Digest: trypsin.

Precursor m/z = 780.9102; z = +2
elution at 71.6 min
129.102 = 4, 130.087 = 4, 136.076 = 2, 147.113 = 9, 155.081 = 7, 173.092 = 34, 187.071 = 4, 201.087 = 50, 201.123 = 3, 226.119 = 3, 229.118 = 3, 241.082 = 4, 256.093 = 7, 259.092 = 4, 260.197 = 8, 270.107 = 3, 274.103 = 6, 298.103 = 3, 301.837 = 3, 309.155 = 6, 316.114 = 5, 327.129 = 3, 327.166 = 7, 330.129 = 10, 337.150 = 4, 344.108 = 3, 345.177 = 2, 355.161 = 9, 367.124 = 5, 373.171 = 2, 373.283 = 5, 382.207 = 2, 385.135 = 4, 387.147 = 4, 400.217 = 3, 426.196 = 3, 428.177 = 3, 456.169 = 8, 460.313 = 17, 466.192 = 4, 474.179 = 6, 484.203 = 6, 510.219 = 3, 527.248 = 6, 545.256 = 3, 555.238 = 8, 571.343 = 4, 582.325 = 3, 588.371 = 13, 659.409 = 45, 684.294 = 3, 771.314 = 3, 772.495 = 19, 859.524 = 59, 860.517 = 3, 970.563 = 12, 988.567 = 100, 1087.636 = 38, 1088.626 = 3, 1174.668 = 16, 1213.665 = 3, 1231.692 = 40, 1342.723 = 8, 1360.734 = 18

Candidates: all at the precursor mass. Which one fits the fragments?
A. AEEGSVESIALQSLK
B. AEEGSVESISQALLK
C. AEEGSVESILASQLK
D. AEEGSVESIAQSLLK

Result: D, AEEGSVESIAQSLLK.

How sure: 0.99
Marked peaks: 988.567 -> y9, 859.524 -> y8, 201.087 -> b2, 659.409 -> y6, 1231.692 -> y12, 1087.636 -> y10, 173.092 -> a2, 772.495 -> y7, 1360.734 -> y13, 460.313 -> y4, 1174.668 -> y11, 588.371 -> y5, 970.563 -> y9-H2O, 330.129 -> b3, 147.113 -> y1, 555.238 -> b6-H2O, 260.197 -> y2, 456.169 -> b5-H2O, 1342.723 -> y13-H2O, 256.093 -> internal EGS-H2O, 474.179 -> b5, 274.103 -> internal EGS, 316.114 -> internal EEG, 373.283 -> y3, 259.092 -> internal EE, 571.343 -> y5-NH3, 129.102 -> y1-H2O, 241.082 -> internal EE-H2O, 387.147 -> b4, 130.087 -> y1-NH3, 187.071 -> internal EG, 400.217 -> internal SIAQ, 201.123 -> internal SI, 771.314 -> b8-H2O, 298.103 -> internal EEG-H2O, 229.118 -> internal VE, 373.171 -> internal EGSV